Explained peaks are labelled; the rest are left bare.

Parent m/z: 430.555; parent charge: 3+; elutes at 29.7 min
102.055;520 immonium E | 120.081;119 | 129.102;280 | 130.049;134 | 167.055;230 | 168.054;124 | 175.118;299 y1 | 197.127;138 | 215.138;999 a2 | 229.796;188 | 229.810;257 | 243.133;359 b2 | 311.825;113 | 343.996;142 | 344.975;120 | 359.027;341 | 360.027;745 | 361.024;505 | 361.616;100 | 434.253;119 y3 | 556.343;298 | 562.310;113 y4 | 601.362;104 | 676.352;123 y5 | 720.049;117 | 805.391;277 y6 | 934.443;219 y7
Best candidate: LELEENQMKR (prob. 99%)
PTMs: none | Formula: C53H92N16O19S | Theoretical neutral mass: 1288.6445 Da | Intensity explained: 43% | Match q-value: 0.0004 | Measured neutral mass: 1288.643 Da | Order taken from the database: L1-E2, M8-K9

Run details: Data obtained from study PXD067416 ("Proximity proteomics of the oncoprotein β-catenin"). Origin (species): Homo sapiens. Sample details: strain: HEK293T; material: cells, streptavidin pull-down of biotinylated proteins; treatment: biotin; dose: 500 µM biotin; time: 0.5 h biotin labelling; medium: DMEM with 10% fetal bovine serum. The proteins underwent trypsin digestion. The spectra come from LTQ Orbitrap Velos, and fragmentation was by HCD.